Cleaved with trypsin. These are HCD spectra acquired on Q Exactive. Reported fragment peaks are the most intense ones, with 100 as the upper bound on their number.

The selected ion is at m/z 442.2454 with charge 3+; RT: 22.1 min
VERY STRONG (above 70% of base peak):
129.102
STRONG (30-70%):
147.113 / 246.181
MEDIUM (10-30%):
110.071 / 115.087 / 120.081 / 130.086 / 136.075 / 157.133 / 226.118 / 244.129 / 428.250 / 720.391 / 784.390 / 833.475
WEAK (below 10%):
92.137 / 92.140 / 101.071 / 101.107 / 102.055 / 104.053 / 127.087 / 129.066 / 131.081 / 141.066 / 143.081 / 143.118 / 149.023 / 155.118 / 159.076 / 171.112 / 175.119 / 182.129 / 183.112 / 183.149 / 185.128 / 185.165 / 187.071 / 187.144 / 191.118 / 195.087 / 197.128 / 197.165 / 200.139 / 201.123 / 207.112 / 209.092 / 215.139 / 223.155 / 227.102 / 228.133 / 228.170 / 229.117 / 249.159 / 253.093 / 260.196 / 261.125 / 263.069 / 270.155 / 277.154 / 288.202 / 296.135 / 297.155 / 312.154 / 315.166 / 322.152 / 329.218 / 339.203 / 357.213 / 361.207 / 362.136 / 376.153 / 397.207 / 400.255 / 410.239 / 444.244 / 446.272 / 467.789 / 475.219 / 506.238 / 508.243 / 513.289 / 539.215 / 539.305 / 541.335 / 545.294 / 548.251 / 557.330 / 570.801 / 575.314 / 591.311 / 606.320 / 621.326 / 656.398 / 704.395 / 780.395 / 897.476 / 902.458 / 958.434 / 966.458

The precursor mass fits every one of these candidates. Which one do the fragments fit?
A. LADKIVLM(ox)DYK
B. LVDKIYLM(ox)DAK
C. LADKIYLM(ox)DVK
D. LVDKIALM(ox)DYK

LADKIYLM(ox)DVK, labeled C. Match counts for b and y ions: 9 for A, 3 for B, 14 for C and 2 for D.

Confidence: 99%
Ions assigned: 129.102 -> y1-H2O | 246.181 -> y2 | 147.113 -> y1 | 784.390 -> y6 | 157.133 -> a2 | 136.075 -> imm. Y | 720.391 -> y6-CH4SO | 130.086 -> y1-NH3 | 428.250 -> b4 | 833.475 -> y7-CH4SO | 897.476 -> y7 | 185.128 -> b2 | 410.239 -> b4-H2O | 621.326 -> y5 | 508.243 -> y4 | 315.166 -> ADK internal | 357.213 -> DKI internal | 444.244 -> y4-CH4SO | 376.153 -> LM(ox)D internal | 557.330 -> y5-CH4SO | 606.320 -> y10(2+) | 361.207 -> y3 | 570.801 -> y9(2+) | 704.395 -> b6 | 539.215 -> YLM(ox)D internal | 475.219 -> LM(ox)DV internal | 228.170 -> y2-H2O | 400.255 -> a4 | 101.107 -> imm. K | 362.136 -> M(ox)DV internal | 104.053 -> imm. M | 541.335 -> b5 | 513.289 -> y8(2+)